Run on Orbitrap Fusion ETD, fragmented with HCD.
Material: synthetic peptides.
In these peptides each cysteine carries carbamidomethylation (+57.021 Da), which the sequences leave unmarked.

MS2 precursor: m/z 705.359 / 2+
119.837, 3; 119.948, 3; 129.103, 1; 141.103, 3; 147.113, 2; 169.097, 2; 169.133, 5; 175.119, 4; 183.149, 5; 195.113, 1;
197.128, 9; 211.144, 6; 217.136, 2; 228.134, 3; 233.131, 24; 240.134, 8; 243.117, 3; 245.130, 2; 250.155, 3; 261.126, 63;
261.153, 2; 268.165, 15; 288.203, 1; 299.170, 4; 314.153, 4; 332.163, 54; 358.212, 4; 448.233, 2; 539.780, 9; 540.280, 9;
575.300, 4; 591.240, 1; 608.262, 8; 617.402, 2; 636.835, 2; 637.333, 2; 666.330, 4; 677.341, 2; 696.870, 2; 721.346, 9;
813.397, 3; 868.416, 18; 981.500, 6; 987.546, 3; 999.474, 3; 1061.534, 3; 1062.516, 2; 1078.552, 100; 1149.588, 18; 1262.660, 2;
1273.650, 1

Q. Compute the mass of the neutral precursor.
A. M = (m/z − 1.00728) × 2 = 1408.703 Da.

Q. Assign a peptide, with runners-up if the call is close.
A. {"M(ox)LAPLFLCCLR": "99%"}

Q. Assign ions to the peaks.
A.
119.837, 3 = unassigned; 119.948, 3 = unassigned; 129.103, 1 = unassigned; 141.103, 3 = int. AP-CO; 147.113, 2 = unassigned; 169.097, 2 = int. AP; 169.133, 5 = unassigned; 175.119, 4 = y1; 183.149, 5 = int. PL-CO; 195.113, 1 = unassigned;
197.128, 9 = b2-CH4SO; 211.144, 6 = int. PL; 217.136, 2 = unassigned; 228.134, 3 = unassigned; 233.131, 24 = a2; 240.134, 8 = unassigned; 243.117, 3 = b2-H2O; 245.130, 2 = unassigned; 250.155, 3 = unassigned; 261.126, 63 = b2;
261.153, 2 = unassigned; 268.165, 15 = b3-CH4SO; 288.203, 1 = y2; 299.170, 4 = unassigned; 314.153, 4 = b3-H2O; 332.163, 54 = b3; 358.212, 4 = int. PLF; 448.233, 2 = y3; 539.780, 9 = y8(2+); 540.280, 9 = y8(2+) 13C;
575.300, 4 = y9(2+); 591.240, 1 = y4-NH3; 608.262, 8 = y4; 617.402, 2 = unassigned; 636.835, 2 = unassigned; 637.333, 2 = unassigned; 666.330, 4 = unassigned; 677.341, 2 = unassigned; 696.870, 2 = unassigned; 721.346, 9 = y5;
813.397, 3 = unassigned; 868.416, 18 = y6; 981.500, 6 = y7; 987.546, 3 = unassigned; 999.474, 3 = unassigned; 1061.534, 3 = y8-NH3; 1062.516, 2 = unassigned; 1078.552, 100 = y8; 1149.588, 18 = y9; 1262.660, 2 = unassigned;
1273.650, 1 = unassigned

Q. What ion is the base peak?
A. The peak at m/z 1078.552 is the ion y8, which here means the last 8 residues (PLFLCCLR), charge 1+.